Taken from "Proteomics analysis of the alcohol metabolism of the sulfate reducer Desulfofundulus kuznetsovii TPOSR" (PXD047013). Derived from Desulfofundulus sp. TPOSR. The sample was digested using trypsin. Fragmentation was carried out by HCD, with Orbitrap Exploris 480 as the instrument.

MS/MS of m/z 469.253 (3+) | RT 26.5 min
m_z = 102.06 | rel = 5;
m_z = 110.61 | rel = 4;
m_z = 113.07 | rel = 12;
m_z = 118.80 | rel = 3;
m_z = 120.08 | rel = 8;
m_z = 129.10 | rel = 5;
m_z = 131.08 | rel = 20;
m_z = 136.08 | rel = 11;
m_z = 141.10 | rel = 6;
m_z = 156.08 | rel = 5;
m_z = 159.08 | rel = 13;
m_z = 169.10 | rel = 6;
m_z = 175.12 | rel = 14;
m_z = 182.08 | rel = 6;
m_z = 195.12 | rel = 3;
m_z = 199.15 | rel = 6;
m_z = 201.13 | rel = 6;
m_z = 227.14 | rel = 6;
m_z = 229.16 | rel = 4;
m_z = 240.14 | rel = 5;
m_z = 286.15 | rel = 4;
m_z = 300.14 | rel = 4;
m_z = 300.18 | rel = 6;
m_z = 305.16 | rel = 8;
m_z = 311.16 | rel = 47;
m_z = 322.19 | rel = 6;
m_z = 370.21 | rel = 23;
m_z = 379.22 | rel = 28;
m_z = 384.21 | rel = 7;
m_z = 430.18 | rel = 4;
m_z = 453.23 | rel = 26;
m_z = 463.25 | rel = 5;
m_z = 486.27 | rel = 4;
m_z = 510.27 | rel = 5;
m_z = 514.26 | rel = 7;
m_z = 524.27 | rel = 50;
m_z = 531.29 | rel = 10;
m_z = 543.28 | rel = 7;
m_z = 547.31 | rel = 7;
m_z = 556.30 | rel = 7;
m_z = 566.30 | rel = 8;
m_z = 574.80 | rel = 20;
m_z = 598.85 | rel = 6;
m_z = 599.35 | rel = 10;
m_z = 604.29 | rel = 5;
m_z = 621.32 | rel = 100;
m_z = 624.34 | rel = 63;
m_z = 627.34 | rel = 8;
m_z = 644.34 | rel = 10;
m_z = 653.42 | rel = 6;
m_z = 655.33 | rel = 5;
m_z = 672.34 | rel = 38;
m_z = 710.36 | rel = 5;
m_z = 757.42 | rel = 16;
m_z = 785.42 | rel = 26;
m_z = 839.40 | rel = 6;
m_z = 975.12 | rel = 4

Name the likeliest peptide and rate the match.
GTVERELPAMFR (probable)

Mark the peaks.
102.06	immonium E
120.08	immonium F
131.08	a2
141.10	int(PA-CO)
159.08	b2
169.10	int(PA)
175.12	y1
201.13	int(TV)
240.14	b3-H2O
286.15	int(ER)
300.14	int(PAM)
305.16	y2-NH3
311.16	y5++
322.19	y2
384.21	b7-H2O++
453.23	y3
463.25	p-H2O+++
510.27	y8++
524.27	y4
574.80	y9++
604.29	y5-NH3
621.32	y5
624.34	y10++
644.34	a6
672.34	b6
757.42	a7
785.42	b7